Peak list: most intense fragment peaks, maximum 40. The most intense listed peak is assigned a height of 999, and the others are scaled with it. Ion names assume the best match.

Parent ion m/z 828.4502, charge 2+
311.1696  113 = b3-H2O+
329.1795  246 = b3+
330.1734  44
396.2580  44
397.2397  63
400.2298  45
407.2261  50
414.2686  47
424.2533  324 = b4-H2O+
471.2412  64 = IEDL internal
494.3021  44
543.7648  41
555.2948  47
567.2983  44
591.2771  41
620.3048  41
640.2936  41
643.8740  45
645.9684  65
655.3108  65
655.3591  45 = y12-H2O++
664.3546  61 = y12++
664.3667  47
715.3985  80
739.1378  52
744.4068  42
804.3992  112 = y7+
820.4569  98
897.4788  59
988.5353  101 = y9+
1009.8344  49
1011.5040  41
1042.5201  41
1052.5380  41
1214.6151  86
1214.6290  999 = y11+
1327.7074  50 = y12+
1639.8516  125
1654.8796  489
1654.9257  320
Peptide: LNTIPEAIEDLKN[Deamidated]GK, probability 0.55; other, probability 0.45
Measured neutral mass: 1654.886 Da

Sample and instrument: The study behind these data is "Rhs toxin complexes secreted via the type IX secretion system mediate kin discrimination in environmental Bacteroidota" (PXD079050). Sample from Chryseobacterium nematophagum. Experimental condition: material: culture supernatant (secreted proteins); time: overnight culture; extract: TCA precipitation. The proteins were cleaved with trypsin. Instrument | timsTOF HT.